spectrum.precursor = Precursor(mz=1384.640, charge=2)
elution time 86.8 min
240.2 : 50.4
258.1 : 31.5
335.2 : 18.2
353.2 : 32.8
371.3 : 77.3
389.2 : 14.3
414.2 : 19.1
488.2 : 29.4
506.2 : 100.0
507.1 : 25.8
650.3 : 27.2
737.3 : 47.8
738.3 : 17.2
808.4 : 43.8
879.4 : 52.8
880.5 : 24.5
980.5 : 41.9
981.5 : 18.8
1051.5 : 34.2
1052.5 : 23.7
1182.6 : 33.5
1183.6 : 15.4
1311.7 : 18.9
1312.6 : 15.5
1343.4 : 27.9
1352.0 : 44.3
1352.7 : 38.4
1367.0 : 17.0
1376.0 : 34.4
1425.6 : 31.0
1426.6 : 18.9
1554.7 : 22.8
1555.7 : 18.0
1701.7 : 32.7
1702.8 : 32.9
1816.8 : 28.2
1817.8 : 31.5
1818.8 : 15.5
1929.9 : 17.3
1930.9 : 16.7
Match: EKLC[+31.9898]YVALDFENEMATAASSSSLEK
Est. probability: 0.40
Neutral mass: 2767.265 Da
Fragment annotation:
240.2 : 50.4 = b2-H2O+
258.1 : 31.5 = b2+
335.2 : 18.2 = unknown
353.2 : 32.8 = b3-H2O+
371.3 : 77.3 = b3+
389.2 : 14.3 = y3+
414.2 : 19.1 = unknown
488.2 : 29.4 = b4-H2O+
506.2 : 100.0 = b4+
507.1 : 25.8 = b4+ isotope
650.3 : 27.2 = y6+
737.3 : 47.8 = y7+
738.3 : 17.2 = y7+ isotope
808.4 : 43.8 = y8+
879.4 : 52.8 = y9+
880.5 : 24.5 = y9+ isotope
980.5 : 41.9 = y10+
981.5 : 18.8 = y10+ isotope
1051.5 : 34.2 = y11+
1052.5 : 23.7 = y11+ isotope
1182.6 : 33.5 = y12+
1183.6 : 15.4 = y12+ isotope
1311.7 : 18.9 = y13+
1312.6 : 15.5 = y13+ isotope
1343.4 : 27.9 = unknown
1352.0 : 44.3 = unknown
1352.7 : 38.4 = unknown
1367.0 : 17.0 = unknown
1376.0 : 34.4 = precursor-H2O++
1425.6 : 31.0 = y14+
1426.6 : 18.9 = y14+ isotope
1554.7 : 22.8 = y15+
1555.7 : 18.0 = y15+ isotope
1701.7 : 32.7 = y16+
1702.8 : 32.9 = y16+ isotope
1816.8 : 28.2 = y17+
1817.8 : 31.5 = y17+ isotope
1818.8 : 15.5 = unknown
1929.9 : 17.3 = y18+
1930.9 : 16.7 = y18+ isotope

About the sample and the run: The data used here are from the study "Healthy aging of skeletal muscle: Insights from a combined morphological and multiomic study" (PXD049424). Origin (species): Homo sapiens. Sample details: material: skeletal muscle biopsy; clinical group: healthy (no neuromuscular disorder); extract: whole tissue protein lysate, tryptic digest. The proteins were cleaved with trypsin. Run on Orbitrap Fusion Lumos, fragmented with HCD. Fragment m/z values are accurate only to about 0.5.